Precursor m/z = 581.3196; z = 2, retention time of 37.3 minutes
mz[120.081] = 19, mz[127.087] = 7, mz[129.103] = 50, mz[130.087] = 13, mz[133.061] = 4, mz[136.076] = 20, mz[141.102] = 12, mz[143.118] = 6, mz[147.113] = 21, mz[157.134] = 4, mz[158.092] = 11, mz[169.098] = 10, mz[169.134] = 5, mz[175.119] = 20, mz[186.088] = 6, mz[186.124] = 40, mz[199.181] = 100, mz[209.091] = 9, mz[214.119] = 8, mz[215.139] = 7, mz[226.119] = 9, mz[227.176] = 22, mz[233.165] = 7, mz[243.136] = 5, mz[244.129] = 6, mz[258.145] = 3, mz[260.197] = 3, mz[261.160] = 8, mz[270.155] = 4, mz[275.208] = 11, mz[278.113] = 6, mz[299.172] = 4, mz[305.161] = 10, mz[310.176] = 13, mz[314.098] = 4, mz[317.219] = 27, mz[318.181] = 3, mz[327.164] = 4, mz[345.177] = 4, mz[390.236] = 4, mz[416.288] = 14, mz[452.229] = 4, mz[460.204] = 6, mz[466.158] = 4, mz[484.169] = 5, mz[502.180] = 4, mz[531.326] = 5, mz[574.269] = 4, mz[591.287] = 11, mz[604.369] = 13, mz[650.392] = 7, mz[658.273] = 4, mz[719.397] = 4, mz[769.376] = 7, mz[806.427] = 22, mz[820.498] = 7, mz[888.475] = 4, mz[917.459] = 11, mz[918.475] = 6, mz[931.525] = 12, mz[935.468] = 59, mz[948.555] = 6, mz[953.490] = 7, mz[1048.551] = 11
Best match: IIESN(+0.98)STVGIK
Estimated confidence: 99%
Theoretical neutral mass: 1160.6289 Da | Mass error: -3.6 ppm | Share of listed intensity explained: 51% | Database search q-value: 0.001
Labelled peaks:
- y1-H2O, 129.103
- y1-NH3, 130.087
- y1, 147.113
- a2, 199.181
- int IE-CO, 215.139
- b2, 227.176
- int IE, 243.136
- int TVG, 258.145
- y2, 260.197
- y3, 317.219
- int STVG, 345.177
- y4, 416.288
- y6, 604.369
- y7, 719.397
- y8, 806.427
- y9-H2O, 917.459
- y9, 935.468
- y10, 1048.551

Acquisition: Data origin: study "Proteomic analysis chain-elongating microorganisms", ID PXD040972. Experimental condition: organism: Clostridium kluyveri-dominated enrichment culture; material: cell pellet; medium: mineral medium. Digestion enzyme: trypsin. Fragment spectra were generated by HCD and measured on Q Exactive.